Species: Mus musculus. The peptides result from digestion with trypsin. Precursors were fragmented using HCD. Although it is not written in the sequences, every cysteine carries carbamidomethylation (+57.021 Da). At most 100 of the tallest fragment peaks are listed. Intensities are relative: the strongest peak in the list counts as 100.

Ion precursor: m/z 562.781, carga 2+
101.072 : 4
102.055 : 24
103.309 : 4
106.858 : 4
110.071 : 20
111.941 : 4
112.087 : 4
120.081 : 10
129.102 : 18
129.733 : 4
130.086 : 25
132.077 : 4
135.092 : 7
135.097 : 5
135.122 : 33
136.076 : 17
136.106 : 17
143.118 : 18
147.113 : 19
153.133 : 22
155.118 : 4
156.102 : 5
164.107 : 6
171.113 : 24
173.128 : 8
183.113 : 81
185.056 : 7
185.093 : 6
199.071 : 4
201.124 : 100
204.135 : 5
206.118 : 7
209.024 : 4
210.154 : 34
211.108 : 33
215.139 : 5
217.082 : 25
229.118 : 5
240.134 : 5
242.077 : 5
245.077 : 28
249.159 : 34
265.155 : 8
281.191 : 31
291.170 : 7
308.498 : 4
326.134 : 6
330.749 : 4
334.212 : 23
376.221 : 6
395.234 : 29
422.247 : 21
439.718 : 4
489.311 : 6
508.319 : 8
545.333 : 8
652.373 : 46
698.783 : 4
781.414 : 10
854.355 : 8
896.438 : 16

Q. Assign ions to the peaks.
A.
102.055	a1
135.122	y1-H2O
136.106	y1-NH3
153.133	y1
201.124	a2
210.154	y2
211.108	b2-H2O
217.082	internal DE-CO
229.118	b2
245.077	internal DE
281.191	y3
326.134	b3-H2O
395.234	y4
439.718	y9-H2O++
508.319	y5
652.373	y7
781.414	y8
896.438	y9

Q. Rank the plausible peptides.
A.
* EVDEGSLNAGK(+6): very strong, 99%

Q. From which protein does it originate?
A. Hexokinase HKDC1 (Hkdc1, Q91W97), residues 725 to 735.

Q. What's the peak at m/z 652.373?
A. m/z 652.373 is identified as y7, representing the last 7 residues (GSLNAGK), charge 1+.

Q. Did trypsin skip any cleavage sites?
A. Missed cleavages: none.